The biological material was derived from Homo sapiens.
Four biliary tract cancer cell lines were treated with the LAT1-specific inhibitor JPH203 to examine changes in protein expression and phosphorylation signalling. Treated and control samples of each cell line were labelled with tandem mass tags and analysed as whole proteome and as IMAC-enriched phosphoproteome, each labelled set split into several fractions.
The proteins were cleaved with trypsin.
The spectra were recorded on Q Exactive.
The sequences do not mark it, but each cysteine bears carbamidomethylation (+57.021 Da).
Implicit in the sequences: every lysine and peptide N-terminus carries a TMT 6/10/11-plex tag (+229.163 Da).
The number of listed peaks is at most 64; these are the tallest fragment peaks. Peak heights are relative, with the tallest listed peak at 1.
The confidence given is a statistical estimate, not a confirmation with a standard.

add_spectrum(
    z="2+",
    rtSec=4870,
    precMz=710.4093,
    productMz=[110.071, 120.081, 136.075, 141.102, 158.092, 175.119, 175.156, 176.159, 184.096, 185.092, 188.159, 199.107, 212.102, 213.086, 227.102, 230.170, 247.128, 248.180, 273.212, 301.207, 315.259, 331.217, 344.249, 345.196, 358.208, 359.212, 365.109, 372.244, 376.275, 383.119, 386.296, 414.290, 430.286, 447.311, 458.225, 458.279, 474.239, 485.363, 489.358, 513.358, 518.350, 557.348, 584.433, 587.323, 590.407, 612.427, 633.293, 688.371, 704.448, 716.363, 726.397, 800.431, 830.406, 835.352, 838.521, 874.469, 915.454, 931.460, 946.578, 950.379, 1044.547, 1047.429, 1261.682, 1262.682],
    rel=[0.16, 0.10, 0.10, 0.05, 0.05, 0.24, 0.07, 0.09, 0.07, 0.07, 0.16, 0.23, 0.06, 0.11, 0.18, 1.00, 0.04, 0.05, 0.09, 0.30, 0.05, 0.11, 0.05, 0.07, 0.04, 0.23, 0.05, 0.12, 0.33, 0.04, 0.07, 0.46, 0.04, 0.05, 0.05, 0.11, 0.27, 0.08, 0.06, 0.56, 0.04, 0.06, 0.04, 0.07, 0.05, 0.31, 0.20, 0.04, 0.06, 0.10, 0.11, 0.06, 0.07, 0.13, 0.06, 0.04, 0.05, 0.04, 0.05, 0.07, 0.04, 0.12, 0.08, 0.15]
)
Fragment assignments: 230.170 whole tag; 331.217 a1; 359.212 b1; 376.275 y1; 474.239 b2; 489.358 y2; 587.323 b3; 590.407 y3; 688.371 a4; 704.448 y4; 716.363 b4; 830.406 b5; 931.460 b6; 946.578 y6; 1044.547 b7
Sequence: EDLENTLK
Chance of being right: 0.99
Modifications: only the fixed ones
Formula: C56[13C]8H108N12[15N]2O21
Calculated mass: 1418.8023 Da
Mass error: +1.3 ppm
Explained intensity: 31%
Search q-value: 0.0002
Protein's organism: Homo sapiens
Neutral mass: 1418.804 Da
Residues the ladder does not order: none